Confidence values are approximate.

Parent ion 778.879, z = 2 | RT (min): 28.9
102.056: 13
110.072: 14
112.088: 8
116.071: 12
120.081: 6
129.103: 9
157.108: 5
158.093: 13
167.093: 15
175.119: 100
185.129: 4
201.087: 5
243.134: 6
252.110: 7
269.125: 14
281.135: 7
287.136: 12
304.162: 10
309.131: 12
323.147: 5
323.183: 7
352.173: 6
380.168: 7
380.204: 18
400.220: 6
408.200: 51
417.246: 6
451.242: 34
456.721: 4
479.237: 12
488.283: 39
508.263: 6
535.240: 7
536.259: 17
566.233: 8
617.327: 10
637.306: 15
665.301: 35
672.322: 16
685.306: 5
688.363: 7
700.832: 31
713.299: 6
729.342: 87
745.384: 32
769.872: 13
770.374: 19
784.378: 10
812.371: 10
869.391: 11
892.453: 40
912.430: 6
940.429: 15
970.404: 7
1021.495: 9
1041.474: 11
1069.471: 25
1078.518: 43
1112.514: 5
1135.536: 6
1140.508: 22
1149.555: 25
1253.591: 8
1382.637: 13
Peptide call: VGGH[Carbamidomethyl]AGEFGAEALER, probability 85%
Modified residues: carbamidomethylation on H4
Calculated monoisotopic mass: 1555.7379 Da
Intensity explained: 91%
Bonds covered: 14 of 14
Fragment matches: imm. E = 102.056 | imm. H = 110.072 | imm. R-NH3 = 112.088 | imm. F = 120.081 | a2 = 129.103 | y1-H2O = 157.108 | y1-NH3 = 158.093 | y1 = 175.119 | internal-AL = 185.129 | internal-AE = 201.087 | internal-LE = 243.134 | internal-GH[Carbamidomethyl] = 252.110 | y2-NH3 = 287.136 | y2 = 304.162 | internal-GGH[Carbamidomethyl] = 309.131 | internal-GH[Carbamidomethyl]A = 323.147 | internal-GGH[Carbamidomethyl]A = 380.168 | a4 = 380.204 | y3-NH3 = 400.220 | b4 = 408.200 | y3 = 417.246 | a5 = 451.242 | b5 = 479.237 | y4 = 488.283 | a6 = 508.263 | b11^2 = 535.240 | b6 = 536.259 | y5 = 617.327 | a7 = 637.306 | b7 = 665.301 | y12^2 = 672.322 | y6 = 688.363 | y13^2 = 700.832 | y14^2 = 729.342 | y7 = 745.384 | p-H2O^2 = 769.872 | p-H2O^2 M+1 = 770.374 | a8 = 784.378 | b8 = 812.371 | b9 = 869.391 | y8 = 892.453 | a10 = 912.430 | b10 = 940.429 | y9 = 1021.495 | a11 = 1041.474 | b11 = 1069.471 | y10 = 1078.518 | a12 = 1112.514 | b12 = 1140.508 | y11 = 1149.555 | b13 = 1253.591 | b14 = 1382.637

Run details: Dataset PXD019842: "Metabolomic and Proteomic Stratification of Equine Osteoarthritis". Taxon: Equus caballus. Sample details: material: synovial fluid; extract: native (no depletion). The sample was digested using trypsin. Acquired on Q Exactive.